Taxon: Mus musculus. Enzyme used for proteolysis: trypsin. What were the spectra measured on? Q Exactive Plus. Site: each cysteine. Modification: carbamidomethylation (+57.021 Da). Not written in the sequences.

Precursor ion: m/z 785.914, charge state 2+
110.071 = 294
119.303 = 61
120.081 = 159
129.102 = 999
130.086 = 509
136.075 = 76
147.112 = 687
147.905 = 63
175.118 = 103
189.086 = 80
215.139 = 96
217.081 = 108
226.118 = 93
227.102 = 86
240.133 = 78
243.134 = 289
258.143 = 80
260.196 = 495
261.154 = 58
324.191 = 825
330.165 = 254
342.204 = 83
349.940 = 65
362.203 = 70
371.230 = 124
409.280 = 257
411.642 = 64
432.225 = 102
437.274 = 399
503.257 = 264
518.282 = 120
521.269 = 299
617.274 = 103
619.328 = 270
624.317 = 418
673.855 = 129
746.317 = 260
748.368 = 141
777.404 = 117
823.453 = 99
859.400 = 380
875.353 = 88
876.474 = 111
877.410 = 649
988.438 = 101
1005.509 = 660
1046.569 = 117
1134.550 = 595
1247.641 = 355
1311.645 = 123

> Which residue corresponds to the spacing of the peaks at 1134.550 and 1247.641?
The residue mass of leucine or isoleucine (L/I) is 113.084, which matches the gap of 113.091.

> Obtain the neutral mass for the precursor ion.
The expression (m/z − 1.00728) × 2 evaluates to 1569.813 Da.

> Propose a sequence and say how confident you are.
- [Gln->pyro-Glu]-QIVLEKEETEELK, 99%

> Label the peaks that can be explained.
mz,ion
129.10,y1-H2O
130.09,y1-NH3
147.11,y1
215.14,internal-LE-CO
240.13,internal-EK-H2O
243.13,internal-LE
258.14,internal-EK
260.20,y2
324.19,b3
342.20,internal-VLE
371.23,y3-H2O
409.28,a4
437.27,b4
503.26,y8++
518.28,y4
619.33,y5
624.32,y10++
673.86,y11++
748.37,y6
777.40,parent-NH3++
823.45,b7
859.40,y7-H2O
877.41,y7
1005.51,y8
1134.55,y9
1247.64,y10

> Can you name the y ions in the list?
y1, y2, y4, y5, y6, y7, y8, y9, y10 and y11.

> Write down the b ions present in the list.
b3, b4 and b7.

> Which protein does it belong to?
X-ray repair cross-complementing protein 6 (Xrcc6, P23475), residues 324 to 336.